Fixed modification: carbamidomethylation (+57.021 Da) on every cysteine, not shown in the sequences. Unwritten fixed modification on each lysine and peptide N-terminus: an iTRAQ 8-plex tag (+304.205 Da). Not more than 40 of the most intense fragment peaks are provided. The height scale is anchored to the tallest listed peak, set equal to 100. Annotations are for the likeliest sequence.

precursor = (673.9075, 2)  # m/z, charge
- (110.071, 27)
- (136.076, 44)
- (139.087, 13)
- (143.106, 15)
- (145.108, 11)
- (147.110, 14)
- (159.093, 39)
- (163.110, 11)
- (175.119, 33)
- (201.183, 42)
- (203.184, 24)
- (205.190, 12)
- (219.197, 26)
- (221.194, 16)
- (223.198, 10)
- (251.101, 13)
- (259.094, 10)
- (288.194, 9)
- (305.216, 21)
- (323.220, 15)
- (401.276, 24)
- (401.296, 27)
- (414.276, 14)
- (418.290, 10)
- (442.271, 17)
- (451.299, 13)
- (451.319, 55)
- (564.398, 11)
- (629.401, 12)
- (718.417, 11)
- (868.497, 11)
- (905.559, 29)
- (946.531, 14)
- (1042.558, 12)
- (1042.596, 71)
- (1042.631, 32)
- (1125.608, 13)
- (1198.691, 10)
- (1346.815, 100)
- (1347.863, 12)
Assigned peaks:
1346.82	prec
136.08	imm Y
175.12	y1
905.56	y7
110.07	imm H
442.27	b1
946.53	b5
414.28	a1
629.40	y5
718.42	b3
Peptide: HYILDLLR
Chance of being right: 0.95
Calculated monoisotopic mass: 1345.8025 Da | Error: -1.5 ppm | Explained intensity: 33% | Bond coverage: 4 of 7 | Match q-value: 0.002 | Protein's organism: Felis catus

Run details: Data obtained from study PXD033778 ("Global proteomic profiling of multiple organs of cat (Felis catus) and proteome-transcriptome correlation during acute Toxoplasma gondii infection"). The sample was obtained from Felis catus. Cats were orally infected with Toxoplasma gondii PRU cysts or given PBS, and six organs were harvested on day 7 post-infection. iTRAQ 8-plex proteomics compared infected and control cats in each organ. Sample details: time: 7 days post-infection. Protein cleavage by trypsin. Spectra were acquired on TripleTOF 5600.